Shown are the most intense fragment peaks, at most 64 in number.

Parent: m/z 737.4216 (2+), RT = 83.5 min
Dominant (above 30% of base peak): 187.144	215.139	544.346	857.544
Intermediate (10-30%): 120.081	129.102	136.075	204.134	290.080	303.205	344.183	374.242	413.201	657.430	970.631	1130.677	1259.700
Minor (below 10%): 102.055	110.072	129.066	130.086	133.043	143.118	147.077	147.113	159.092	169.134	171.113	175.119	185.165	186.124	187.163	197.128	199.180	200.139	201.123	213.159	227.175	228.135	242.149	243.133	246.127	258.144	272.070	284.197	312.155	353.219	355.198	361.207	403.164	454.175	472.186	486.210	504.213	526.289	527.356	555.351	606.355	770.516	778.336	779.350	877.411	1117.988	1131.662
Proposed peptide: TIEC[Carbamidomethyl]ISLIGLAVGK
Chance of being right: 99%
Not ruled out: -
Elemental formula: C65H116N16O20S
Calculated monoisotopic mass: 1472.8273 Da
Error: +0.9 ppm
Source protein: Importin-5 (IPO5, O00410)
Location: 557-570
Taxon: Homo sapiens
Stretches of unproven order: T1-I2, G9-L10
Peak assignments:
- imm(E), 102.055
- y1-H2O, 129.102
- y1-NH3, 130.086
- imm(C(cam)), 133.043
- internal IG-CO, 143.118
- y1, 147.113
- internal IG, 171.113
- y2-H2O, 186.124
- a2, 187.144
- b2-H2O, 197.128
- internal LI-CO, 199.180
- internal IS, 201.123
- y2, 204.134
- b2, 215.139
- internal LI, 227.175
- internal AVG, 228.135
- internal GLA, 242.149
- internal IE, 243.133
- internal EC[Carbamidomethyl]-H2O, 272.070
- internal LIG, 284.197
- internal EC[Carbamidomethyl], 290.080
- y3, 303.205
- b3, 344.183
- y4, 374.242
- internal IEC[Carbamidomethyl], 403.164
- b4, 504.213
- y6, 544.346
- y7, 657.430
- y8, 770.516
- y9, 857.544
- y10, 970.631
- y12, 1259.700

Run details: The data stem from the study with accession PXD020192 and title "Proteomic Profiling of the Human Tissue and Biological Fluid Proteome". Sample species: Homo sapiens. Experimental condition: material: medulla oblongata; clinical group: normal. Protein cleavage by trypsin. How were the spectra acquired? On Q Exactive HF, using HCD.